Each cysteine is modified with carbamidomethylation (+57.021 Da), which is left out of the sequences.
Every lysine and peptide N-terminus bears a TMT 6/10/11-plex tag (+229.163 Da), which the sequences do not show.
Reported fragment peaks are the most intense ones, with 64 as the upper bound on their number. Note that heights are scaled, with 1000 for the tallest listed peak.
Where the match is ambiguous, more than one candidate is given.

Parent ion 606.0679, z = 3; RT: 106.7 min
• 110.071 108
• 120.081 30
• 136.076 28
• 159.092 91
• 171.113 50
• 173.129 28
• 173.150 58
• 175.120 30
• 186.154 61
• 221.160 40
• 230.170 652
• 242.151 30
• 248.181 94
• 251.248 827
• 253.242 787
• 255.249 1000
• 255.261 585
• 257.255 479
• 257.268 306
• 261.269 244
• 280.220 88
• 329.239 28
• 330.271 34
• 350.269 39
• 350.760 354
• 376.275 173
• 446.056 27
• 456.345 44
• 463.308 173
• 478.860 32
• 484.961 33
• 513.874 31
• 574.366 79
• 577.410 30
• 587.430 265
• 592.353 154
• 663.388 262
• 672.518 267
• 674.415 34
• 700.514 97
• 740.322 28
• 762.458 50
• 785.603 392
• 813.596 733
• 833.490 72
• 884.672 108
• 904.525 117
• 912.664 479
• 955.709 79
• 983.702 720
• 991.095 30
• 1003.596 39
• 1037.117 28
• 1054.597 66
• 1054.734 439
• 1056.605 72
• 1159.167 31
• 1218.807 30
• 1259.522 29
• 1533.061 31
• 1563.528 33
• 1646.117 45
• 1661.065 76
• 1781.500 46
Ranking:
* KLIVAAVAESK, probability 0.99
Modified residues: only the fixed ones
Formula: C75[13C]12H153N16[15N]3O21
Calculated monoisotopic mass: 1815.1802 Da
Precursor mass error: +0.9 ppm
Backbone bonds with an ion: 10 of 10
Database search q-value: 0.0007
From protein: H15 domain-containing protein (A0A3Q2DWY9)
Location: 34-44
Protein's organism: Cyprinodon variegatus
Cleavage: one end was not made by the enzyme
Order not shown by the fragments: none
Ions assigned: 171.113: VA internal, 230.170: tag ion, 242.151: VAA internal, 350.760: b2^2, 376.275: y1, 463.308: y2, 577.410: b7^2, 587.430: b1, 592.353: y3, 663.388: y4, 672.518: a2, 700.514: b2, 762.458: y5, 785.603: a3, 813.596: b3, 833.490: y6, 884.672: a4, 904.525: y7, 912.664: b4, 955.709: a5, 983.702: b5, 1003.596: y8, 1054.734: b6

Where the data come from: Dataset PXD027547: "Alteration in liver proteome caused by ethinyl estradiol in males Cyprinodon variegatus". The sample was sourced from Cyprinodon variegatus. Conditions of this sample: run type: fraction series; material: liver; sex: male; TMT mix: 5 ethinyl estradiol 100 ng/L pools and 5 solvent control (DMSO) pools; time: 7 days exposure. enzyme=trypsin. The peptides were measured on LTQ Orbitrap Elite.